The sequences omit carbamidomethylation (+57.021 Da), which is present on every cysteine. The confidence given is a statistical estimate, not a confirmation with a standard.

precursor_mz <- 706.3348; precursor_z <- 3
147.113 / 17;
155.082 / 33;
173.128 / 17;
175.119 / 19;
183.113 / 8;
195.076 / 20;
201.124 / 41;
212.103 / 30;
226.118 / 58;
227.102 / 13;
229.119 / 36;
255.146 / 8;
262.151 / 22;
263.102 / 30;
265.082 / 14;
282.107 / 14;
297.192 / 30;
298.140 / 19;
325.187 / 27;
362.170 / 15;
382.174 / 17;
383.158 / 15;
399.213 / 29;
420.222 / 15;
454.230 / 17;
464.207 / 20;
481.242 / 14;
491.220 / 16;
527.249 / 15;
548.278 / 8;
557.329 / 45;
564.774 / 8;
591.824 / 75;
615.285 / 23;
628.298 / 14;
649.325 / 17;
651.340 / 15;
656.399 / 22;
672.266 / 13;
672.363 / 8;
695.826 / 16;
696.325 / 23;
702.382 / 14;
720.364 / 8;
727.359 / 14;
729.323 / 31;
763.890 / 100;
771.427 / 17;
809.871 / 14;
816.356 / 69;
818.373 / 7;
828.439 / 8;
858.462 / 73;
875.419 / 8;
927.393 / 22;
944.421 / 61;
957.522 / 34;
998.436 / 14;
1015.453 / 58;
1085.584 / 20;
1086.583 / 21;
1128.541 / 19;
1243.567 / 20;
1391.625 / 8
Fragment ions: y1 at 175.119; y2 at 262.151; y3 at 399.213; y5 at 615.285; y6 at 729.323; y7 at 816.356; y8 at 944.421; y9 at 1015.453; y10 at 1128.541; y10++ at 564.774; y11 at 1243.567; y12++ at 695.826; y14++ at 809.871; b2 at 212.103; b6 at 628.298; b7 at 727.359; y8-NH3 at 927.393; y8-NH3++ at 464.207; y9-NH3 at 998.436; b2-NH3 at 195.076; b3-NH3 at 282.107; b4-H2O at 382.174; b4-NH3 at 383.158; b5-H2O at 481.242; VFD internal at 362.170; y12++ M+1 at 696.325
Candidate: NPSTVEVFDLAQSNSEHSR [0.99]
Modified residues: none; Bond coverage: 14 of 18; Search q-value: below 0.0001; From protein: Phosphoribosylformylglycinamidine synthase (Pfas, Q5SUR0); Taxon: Mus musculus

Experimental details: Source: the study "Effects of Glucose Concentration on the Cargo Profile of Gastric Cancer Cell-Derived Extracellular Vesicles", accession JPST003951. Source species: Mus musculus. Experimental condition: strain: GAN-KP gastric cancer cells; material: extracellular vesicles from conditioned medium. Protease used: trypsin. The data come from Q Exactive.